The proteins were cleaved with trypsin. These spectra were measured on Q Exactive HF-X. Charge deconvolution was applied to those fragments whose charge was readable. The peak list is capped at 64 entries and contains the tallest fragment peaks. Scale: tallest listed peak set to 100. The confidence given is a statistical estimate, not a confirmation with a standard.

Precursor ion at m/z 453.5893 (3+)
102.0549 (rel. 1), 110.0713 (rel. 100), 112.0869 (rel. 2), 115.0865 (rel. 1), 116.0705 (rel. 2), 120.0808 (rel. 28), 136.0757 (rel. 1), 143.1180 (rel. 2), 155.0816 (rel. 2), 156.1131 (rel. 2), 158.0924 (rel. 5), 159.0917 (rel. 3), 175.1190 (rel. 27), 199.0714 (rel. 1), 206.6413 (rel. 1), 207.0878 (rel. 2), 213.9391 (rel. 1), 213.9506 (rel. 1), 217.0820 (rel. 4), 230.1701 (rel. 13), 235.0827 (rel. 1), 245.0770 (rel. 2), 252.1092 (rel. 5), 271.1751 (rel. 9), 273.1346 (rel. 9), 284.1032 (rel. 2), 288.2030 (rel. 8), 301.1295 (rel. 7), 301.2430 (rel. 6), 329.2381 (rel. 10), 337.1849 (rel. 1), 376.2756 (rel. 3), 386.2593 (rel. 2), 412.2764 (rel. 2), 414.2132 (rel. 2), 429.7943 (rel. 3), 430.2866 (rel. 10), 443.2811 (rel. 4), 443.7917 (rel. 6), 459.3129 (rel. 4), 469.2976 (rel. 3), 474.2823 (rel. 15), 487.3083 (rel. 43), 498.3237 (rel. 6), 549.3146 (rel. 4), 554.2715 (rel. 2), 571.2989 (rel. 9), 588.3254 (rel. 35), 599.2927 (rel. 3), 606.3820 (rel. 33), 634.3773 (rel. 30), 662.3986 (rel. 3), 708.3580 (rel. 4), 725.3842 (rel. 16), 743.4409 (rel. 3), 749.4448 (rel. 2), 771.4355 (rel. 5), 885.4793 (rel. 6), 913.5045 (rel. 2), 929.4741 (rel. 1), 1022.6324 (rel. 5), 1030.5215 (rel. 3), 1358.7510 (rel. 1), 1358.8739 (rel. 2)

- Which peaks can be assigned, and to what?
  110.0713	H immonium
112.0869	R-NH3 immonium
120.0808	F immonium
158.0924	y1-NH3
159.0917	W immonium
175.1190	y1
230.1701	cleaved tag
252.1092	internal HN
271.1751	y2-NH3
273.1346	internal NW-CO
288.2030	y2
301.1295	internal NW
301.2430	a1
329.2381	b1
412.2764	b2-H2O
414.2132	internal NWI
430.2866	b2
459.3129	a3
469.2976	b3-H2O
474.2823	y3
487.3083	b3
571.2989	y4-NH3
588.3254	y4
606.3820	a4
634.3773	b4
708.3580	y5-NH3
725.3842	y5
743.4409	a5
771.4355	b5
885.4793	b6
929.4741	y7
1030.5215	y8
1358.7510	parent

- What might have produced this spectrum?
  {"(+229.16)-VTGFHNWIR": "99%"}

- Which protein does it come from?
  Uridylate-specific endoribonuclease (ENDOU, P21128), residues 296 to 304.

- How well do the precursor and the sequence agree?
  +0.2 ppm, based on a calculated m/z of 453.5892.